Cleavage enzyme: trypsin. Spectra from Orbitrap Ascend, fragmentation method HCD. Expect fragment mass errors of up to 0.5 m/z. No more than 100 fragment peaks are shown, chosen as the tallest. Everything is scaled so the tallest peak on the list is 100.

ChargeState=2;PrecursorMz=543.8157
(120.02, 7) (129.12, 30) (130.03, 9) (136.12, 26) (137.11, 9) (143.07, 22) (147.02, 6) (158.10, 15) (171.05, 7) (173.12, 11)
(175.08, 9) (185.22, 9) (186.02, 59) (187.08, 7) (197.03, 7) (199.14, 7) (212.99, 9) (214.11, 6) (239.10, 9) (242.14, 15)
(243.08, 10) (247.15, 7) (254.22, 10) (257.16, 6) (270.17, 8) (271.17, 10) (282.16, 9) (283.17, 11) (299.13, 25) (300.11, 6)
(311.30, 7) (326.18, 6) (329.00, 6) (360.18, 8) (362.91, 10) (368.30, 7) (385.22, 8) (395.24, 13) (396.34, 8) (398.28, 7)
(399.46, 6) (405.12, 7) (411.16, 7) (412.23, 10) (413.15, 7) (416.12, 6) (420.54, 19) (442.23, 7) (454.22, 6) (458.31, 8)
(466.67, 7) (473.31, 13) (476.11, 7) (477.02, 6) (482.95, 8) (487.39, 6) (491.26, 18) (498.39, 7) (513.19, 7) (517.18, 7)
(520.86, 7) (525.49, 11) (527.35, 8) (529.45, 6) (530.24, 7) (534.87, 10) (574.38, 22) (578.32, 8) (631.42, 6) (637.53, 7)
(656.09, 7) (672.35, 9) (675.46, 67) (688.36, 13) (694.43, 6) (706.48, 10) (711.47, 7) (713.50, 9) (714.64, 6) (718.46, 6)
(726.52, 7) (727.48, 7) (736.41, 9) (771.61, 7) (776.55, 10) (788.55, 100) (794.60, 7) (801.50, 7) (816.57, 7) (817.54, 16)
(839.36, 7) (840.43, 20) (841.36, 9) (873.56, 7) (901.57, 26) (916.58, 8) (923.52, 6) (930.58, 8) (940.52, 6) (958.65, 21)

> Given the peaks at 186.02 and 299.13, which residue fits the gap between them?
The step is 113.11; leucine or isoleucine (L/I) has residue mass 113.08 and matches it.

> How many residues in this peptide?
The peptide is 10 residues long.

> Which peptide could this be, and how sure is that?
- [+57.0215]-AGILTTLNAR, fairly confident

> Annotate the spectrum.
788.55 (y7), 675.46 (y6), 186.02 (b2), 129.12 (b1), 901.57 (y8), 299.13 (b3), 574.38 (y5), 958.65 (y9), 158.10 (a2 or y1-NH3), 473.31 (y4), 534.87 (p-H2O²⁺), 271.17 (a3), 412.23 (b4), 175.08 (y1), 360.18 (y3), 940.52 (y9-H2O)

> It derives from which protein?
DNA replication licensing factor MCM7 (MCM7, P33993), residues 472 to 481.

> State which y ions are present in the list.
y1, y3, y4, y5, y6, y7, y8 and y9.

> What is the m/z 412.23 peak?
That peak, m/z 412.23, is b4: the first 4 residues (AGIL), charge 1+.